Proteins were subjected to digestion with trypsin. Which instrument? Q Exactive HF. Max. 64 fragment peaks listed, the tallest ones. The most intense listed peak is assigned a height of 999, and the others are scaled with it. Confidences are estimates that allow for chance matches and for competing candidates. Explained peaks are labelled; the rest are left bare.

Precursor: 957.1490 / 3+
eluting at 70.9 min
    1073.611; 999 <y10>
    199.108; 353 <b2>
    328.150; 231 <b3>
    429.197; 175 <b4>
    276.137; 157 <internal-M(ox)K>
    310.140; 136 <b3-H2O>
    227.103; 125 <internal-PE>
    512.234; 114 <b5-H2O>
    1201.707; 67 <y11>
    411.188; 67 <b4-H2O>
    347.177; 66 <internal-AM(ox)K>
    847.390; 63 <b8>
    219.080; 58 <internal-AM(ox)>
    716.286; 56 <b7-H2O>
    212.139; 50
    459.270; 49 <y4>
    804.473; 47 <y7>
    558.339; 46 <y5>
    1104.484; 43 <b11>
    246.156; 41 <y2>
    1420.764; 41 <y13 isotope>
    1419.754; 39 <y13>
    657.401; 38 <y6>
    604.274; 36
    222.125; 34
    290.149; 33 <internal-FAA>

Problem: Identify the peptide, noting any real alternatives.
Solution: TPETTGM(ox)IGAEQFAAM(ox)KPTAFVVNVAR
Confidence: 0.99

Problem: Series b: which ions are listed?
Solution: b2, b3, b4, b8 and b11.

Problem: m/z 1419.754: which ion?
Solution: m/z 1419.754 is assigned as y13, that is, the last 13 residues (AMKPTAFVVNVAR), charge 1+.

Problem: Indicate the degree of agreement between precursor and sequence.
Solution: +3.5 ppm, based on a calculated m/z of 957.1456.

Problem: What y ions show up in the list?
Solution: y2, y4, y5, y6, y7, y10, y11 and y13.